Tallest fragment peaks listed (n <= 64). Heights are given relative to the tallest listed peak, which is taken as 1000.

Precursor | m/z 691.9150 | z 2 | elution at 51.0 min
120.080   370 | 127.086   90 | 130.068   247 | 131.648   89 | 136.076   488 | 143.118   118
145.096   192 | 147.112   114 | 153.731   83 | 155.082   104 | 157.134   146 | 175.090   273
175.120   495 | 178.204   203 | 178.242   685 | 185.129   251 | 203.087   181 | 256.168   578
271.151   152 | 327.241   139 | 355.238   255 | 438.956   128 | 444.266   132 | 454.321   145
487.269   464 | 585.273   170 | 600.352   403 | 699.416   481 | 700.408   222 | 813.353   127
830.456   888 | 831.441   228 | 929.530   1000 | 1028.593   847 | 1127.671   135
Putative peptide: LAAVVVMVLPNTR, probability 99%
Mods: none
Backbone bonds with an ion: 9 of 12
Protein: Uncharacterized protein (I4F81_000287, A0ACC3BIB7)
Measured neutral mass: 1381.815 Da
Order taken from the database: L1-A2, P10-T12
Annotated peaks: 929.530 -> y8, 830.456 -> y7, 1028.593 -> y9, 256.168 -> b3, 175.120 -> y1, 699.416 -> y6, 487.269 -> y4, 600.352 -> y5, 355.238 -> b4, 185.129 -> b2, 157.134 -> a2, 327.241 -> a4, 1127.671 -> y10

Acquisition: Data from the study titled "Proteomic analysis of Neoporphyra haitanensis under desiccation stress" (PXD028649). The sample is from Pyropia haitanensis. Freeze-dried thalli lysed in SDT buffer, acetone-precipitated, trypsin-digested, desalted; peptides fractionated and analysed by nano-LC (Easy-nLC 1200, PepMap C18) MS/MS on an Orbitrap Fusion Lumos; label-free quantification. Sample conditions: material: thalli; treatment: hydrated (control). Enzyme used for proteolysis: trypsin. Instrument: Orbitrap Fusion Lumos; fragmentation: HCD.